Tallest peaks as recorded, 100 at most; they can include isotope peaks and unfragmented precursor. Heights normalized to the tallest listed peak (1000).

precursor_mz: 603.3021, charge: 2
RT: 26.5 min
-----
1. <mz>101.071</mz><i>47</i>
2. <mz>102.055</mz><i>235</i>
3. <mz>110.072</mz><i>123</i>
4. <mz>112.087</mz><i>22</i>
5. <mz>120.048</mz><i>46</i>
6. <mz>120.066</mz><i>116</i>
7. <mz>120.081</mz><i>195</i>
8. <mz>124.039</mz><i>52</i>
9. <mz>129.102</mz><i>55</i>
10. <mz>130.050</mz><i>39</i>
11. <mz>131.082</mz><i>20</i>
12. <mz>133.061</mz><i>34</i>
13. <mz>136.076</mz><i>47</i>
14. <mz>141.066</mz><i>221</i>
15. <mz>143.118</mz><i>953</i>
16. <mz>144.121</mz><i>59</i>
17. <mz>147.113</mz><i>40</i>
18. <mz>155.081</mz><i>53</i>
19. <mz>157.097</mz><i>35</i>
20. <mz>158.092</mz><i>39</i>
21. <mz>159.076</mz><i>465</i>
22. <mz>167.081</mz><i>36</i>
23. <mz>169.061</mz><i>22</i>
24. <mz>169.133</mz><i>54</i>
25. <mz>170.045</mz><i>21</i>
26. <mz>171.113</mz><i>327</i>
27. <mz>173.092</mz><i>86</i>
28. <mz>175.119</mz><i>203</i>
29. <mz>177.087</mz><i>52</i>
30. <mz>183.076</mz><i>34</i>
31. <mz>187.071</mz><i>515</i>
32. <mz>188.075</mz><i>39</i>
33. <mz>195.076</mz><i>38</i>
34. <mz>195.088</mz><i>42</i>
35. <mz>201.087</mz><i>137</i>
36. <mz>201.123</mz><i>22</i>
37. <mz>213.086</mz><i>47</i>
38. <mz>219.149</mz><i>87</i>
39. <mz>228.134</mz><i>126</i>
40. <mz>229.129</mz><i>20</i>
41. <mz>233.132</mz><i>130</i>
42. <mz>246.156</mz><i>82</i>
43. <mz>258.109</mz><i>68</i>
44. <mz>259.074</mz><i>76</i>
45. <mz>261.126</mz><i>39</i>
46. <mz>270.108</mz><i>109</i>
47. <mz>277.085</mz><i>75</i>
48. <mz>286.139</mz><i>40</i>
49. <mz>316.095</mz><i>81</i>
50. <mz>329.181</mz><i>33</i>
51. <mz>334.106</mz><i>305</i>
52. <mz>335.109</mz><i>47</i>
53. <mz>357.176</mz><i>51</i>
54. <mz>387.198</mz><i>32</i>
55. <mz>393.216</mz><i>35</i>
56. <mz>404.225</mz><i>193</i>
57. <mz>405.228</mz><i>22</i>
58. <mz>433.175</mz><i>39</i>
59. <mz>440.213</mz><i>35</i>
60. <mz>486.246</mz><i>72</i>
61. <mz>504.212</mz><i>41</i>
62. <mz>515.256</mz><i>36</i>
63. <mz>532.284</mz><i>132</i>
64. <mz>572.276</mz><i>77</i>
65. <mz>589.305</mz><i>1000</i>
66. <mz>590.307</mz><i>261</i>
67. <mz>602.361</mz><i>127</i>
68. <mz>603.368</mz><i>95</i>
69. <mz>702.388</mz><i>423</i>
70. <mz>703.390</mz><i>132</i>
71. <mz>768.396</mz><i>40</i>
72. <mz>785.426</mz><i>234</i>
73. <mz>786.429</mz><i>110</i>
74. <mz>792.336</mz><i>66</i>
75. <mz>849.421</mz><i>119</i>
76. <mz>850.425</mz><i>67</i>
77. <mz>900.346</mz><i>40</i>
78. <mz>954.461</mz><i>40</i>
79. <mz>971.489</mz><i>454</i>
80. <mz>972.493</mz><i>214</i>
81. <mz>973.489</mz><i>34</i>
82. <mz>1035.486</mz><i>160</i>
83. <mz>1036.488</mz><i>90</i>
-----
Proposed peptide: AVGEM(ox)IGQGTAR [confident, 99%]
Modified residues: oxidation on M5 | Precursor mass error: +2.2 ppm | Cleavages seen: 9 of 11 | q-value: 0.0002 | Observed mass: 1204.590 Da
Peak labels: y6 (589.305) | a2 (143.118) | internal-GE (187.071) | internal-GT (159.076) | y10-CH4SO (971.489) | y7 (702.388) | b2 (171.113) | internal-GEM(ox) (334.106) | y6 iso1 (590.307) | imm. E (102.055) | y8-CH4SO (785.426) | internal-GT-H2O (141.066) | y10-CH4SO iso1 (972.493) | y1 (175.119) | y4 (404.225) | y10 (1035.486) | y7 iso1 (703.390) | y5 (532.284) | internal-M(ox)I-CO (233.132) | b3 (228.134) | y8 (849.421) | y8-CH4SO iso1 (786.429) | y10 iso1 (1036.488) | internal-TA (173.092) | y2 (246.156) | internal-GEM(ox)-H2O (316.095) | y6-NH3 (572.276) | internal-EM(ox)-H2O (259.074) | internal-EM(ox) (277.085) | y8 iso1 (850.425) | a2 iso1 (144.121) | internal-VG-CO (129.102) | internal-TA-H2O (155.081) | b4 (357.176) | internal-GEM(ox) iso1 (335.109) | imm. Q (101.071) | b5 (504.212) | internal-VGE (286.139) | internal-M(ox)I (261.126) | internal-VGEM(ox) (433.175) | y1-NH3 (158.092) | internal-GE iso1 (188.075) | y5-NH3 (515.256) | internal-VG (157.097) | b5-CH4SO (440.213) | y10-CH4SO iso2 (973.489) | a4 (329.181) | y4-NH3 (387.198) | imm. R-NH3 (112.087) | internal-GE-H2O (169.061) | y4 iso1 (405.228) | y2-NH3 (229.129) | internal-GT-CO (131.082)

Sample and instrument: Sampled organism(s): Synechococcus elongatus PCC 7942 = FACHB-805. Sample details: strain: PCC 7942; material: isolated thylakoid membranes; genotype: wild type; medium: BG11; treatment: growth light (40 µmol photons m-2 s-1); time: 14 days. Peptides were generated by digestion with trypsin. The data come from Q Exactive.